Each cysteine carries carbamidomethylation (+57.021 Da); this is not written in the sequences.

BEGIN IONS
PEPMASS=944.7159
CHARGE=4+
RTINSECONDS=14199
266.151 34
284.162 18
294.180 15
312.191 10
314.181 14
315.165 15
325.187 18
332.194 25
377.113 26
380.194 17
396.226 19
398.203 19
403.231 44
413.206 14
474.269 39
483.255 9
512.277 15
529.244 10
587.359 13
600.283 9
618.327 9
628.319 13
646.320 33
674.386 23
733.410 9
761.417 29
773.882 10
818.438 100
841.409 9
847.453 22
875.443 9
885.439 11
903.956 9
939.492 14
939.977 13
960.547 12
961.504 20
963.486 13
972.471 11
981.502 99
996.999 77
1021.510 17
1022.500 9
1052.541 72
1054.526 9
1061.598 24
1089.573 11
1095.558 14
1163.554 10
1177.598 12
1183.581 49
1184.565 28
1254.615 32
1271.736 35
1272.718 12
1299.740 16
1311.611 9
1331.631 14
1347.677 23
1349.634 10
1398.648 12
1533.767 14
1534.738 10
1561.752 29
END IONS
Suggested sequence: APGGLSYPAASPTPHAAFLADPVSNMAMAYGSSLAAQGK selected as M+1 - 90%
Chemical formula: C167H256N44O52S2
Calculated mass: 3773.8182 Da
Matched intensity: 65%
Bond coverage: 20 of 38
Protein's organism: Homo sapiens
Assigned peaks: 332.19 (y3 +QGK), 403.23 (y4 +A), 474.27 (y5 +A), 587.36 (y6 +L), 294.18 (y6++), 674.39 (y7 +S), 761.42 (y8 +S), 818.44 (y9 +G), 981.50 (y10 +Y), 1052.54 (y11 +A), 1183.58 (y12 +M), 1254.62 (y13 +A), 396.23 (b5), 483.26 (b6 +S), 646.32 (b7 +Y), 885.44 (b10 +PAA), 972.47 (b11 +S), 773.88 (b17++), 903.96 (b19++ +FL), 939.49 (b20++ +A), 997.00 (b21++ +D), 314.18 (y3-H2O), 315.17 (y3-NH3), 963.49 (y10-H2O), 628.32 (b7-H2O), 618.33 (a7), 266.15 (internal PVS-H2O), 284.16 (internal PVS), 325.19 (internal PGGL), 398.20 (internal PVSN), 529.24 (internal PVSNM), 600.28 (internal PVSNMA)

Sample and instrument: The origin of the sample is Homo sapiens. The sample: material: cell line; strain: CAOV3. Proteins were digested with trypsin. Fragmented using HCD.